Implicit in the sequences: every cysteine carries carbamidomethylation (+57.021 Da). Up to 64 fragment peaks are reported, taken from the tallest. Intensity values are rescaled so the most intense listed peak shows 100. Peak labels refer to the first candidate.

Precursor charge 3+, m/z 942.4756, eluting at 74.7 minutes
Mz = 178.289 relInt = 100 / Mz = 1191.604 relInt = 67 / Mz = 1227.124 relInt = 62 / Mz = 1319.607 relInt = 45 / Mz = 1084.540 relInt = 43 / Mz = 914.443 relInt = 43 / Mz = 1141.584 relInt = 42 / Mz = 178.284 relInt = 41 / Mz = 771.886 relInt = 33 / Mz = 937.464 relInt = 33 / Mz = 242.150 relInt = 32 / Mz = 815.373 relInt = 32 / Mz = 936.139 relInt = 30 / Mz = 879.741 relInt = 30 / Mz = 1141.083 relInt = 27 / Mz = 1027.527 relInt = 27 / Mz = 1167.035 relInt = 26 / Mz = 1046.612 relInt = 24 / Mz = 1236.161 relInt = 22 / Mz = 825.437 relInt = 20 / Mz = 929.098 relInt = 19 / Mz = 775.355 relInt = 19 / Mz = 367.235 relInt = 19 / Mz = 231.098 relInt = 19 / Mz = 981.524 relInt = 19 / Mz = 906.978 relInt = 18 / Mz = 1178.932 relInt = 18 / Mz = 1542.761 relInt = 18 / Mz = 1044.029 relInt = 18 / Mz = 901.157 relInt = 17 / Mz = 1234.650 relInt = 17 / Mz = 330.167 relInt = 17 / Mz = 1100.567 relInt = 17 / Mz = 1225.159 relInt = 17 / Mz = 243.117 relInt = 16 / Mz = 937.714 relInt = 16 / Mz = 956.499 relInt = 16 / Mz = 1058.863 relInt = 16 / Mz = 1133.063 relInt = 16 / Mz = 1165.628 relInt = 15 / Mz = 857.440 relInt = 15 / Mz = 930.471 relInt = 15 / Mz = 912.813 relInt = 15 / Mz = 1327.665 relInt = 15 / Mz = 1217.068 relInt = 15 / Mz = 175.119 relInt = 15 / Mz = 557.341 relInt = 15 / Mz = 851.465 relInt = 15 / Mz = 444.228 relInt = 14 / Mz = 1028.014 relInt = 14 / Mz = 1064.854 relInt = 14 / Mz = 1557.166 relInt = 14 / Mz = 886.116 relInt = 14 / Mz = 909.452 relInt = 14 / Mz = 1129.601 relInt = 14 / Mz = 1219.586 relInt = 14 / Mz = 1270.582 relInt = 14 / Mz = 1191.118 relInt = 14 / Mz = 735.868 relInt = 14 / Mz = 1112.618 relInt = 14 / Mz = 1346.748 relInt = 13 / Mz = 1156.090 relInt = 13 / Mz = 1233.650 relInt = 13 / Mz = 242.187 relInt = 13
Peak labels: y7+ (815.37), y8+ (914.44), y9+ (1027.53), y12+ (1327.67), y13++ (735.87), y19++ (1084.54), y20++ (1141.08), y21++ (1191.60), y22++ (1227.12), b3+ (242.15), b5+ (444.23), b11+ (1112.62), b10-H2O+ (981.52), y20++ isotope (1141.58)
Candidates: {"LGAMATINQVIDQE(me)TAQLVAE(me)EMGHK": "very low", "LGAMATINQVIDQE(me)TAQLVAEE(me)MGHK": "very low"}
The fragments leave the site open.
Precursor neutral mass: 2824.405 Da

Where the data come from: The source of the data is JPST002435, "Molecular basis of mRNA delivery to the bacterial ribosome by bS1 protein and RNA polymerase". The biological source of the sample is Escherichia coli. Sample conditions: fraction: peptide SEC fraction 6. The protease used was trypsin. The mass spectrometer used was Orbitrap Fusion Lumos, with HCD as the fragmentation method.